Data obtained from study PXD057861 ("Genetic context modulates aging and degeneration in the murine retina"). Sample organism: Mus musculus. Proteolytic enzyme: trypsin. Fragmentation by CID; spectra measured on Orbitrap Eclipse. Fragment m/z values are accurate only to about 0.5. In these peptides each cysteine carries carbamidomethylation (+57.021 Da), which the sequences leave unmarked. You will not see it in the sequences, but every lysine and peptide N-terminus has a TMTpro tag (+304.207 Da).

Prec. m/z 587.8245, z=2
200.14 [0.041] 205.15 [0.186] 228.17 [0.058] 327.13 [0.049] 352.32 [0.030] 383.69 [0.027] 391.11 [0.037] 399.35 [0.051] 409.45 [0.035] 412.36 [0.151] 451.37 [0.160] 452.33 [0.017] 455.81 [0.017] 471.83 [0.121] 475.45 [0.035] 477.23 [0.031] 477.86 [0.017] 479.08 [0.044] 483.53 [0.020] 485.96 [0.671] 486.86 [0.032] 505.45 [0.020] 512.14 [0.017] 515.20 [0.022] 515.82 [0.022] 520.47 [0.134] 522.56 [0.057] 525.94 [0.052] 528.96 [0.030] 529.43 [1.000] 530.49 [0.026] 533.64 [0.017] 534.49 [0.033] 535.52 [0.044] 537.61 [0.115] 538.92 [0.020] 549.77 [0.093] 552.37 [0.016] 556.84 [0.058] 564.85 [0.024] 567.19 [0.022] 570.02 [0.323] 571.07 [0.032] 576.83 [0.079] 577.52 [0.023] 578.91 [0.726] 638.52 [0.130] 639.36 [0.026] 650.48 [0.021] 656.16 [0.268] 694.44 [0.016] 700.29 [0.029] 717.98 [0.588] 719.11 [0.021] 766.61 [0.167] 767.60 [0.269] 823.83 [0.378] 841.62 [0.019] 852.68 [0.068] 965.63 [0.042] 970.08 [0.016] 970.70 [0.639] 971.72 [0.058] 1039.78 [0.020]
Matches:
* GLYQGFSV: 0.98
Molecular formula: C49[13C]7H84N10[15N]2O15; Monoisotopic mass: 1173.6355 Da; Error: -0.9 ppm; Organism: Mus musculus; Precursor neutral mass: 1173.634 Da; Order taken from the database: G1-L2, S7-V8
Annotated peaks: 205.15 -> y(2) | 352.32 -> y(3) | 409.45 -> y(4) | 537.61 -> y(5) | 475.45 -> b(2) | 638.52 -> b(3) | 766.61 -> b(4) | 823.83 -> b(5) | 970.70 -> b(6) | 520.47 -> y(5)-NH3 | 1039.78 -> b(7)-H2O | 578.91 -> precursor-H2O++ | 639.36 -> b(3) 13C | 971.72 -> b(6) 13C